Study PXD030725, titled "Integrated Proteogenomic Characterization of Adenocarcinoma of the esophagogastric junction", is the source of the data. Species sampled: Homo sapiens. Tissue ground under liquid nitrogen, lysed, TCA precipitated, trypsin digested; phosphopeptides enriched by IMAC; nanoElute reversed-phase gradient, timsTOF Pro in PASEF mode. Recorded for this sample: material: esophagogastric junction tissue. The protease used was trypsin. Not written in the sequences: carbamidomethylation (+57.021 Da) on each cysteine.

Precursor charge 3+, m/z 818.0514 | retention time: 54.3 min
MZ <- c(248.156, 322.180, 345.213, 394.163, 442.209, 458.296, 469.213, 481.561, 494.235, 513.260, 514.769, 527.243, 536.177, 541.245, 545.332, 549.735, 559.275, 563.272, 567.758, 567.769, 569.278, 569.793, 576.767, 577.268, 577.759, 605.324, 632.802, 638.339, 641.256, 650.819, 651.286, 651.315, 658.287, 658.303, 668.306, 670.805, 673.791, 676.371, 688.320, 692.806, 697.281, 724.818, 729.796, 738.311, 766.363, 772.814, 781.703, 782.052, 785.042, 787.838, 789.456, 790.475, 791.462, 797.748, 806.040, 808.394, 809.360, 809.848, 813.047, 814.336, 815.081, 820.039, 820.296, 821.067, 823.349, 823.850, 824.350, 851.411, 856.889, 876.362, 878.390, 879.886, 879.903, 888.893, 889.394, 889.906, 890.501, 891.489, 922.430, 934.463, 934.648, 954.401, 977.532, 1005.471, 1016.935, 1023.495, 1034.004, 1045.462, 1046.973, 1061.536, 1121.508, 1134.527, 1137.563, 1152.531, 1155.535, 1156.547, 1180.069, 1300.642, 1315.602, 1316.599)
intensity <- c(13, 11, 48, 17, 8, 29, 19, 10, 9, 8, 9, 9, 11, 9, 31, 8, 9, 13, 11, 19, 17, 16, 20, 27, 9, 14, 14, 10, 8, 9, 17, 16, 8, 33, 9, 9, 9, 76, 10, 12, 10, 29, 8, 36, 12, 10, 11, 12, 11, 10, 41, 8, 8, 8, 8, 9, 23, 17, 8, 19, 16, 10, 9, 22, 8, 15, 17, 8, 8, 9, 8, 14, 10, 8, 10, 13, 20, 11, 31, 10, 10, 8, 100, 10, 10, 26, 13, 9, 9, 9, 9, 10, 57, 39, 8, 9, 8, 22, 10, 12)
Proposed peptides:
1. AAENHQGTLTEYCSTLMSLPTK | 0.99
Molecular formula: C103H166N28O37S2 | Precursor error: -3.5 ppm | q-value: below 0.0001 | Species: Homo sapiens | Measured neutral mass: 2451.132 Da | Residues the ladder does not order: E3-N4, H5-Q6, G7-T8, T21-K22
Peak assignments: 248.156 = y2; 345.213 = y3; 394.163 = int(TEY); 458.296 = y4; 545.332 = y5; 567.758 = b11-H2O++; 569.278 = y10++; 576.767 = b11++; 577.268 = b11++ isotope; 650.819 = y11++; 651.286 = b6; 658.303 = b12++; 676.371 = y6; 729.796 = b13-NH3++; 738.311 = b13++; 772.814 = b14-H2O++; 789.456 = y7; 809.360 = b8; 823.349 = b15-H2O++; 823.850 = b15-NH3++; 824.350 = b15-NH3++ isotope; 879.886 = b16-H2O++; 888.893 = b16++; 889.394 = b16++ isotope; 890.501 = y8; 922.430 = b9; 954.401 = b17++; 977.532 = y9; 1005.471 = b10-H2O; 1023.495 = b10; 1034.004 = y18++; 1045.462 = b19-H2O++; 1134.527 = b11-H2O; 1137.563 = y10; 1152.531 = b11; 1155.535 = y20++; 1300.642 = y11; 1315.602 = b12; 1316.599 = b12 isotope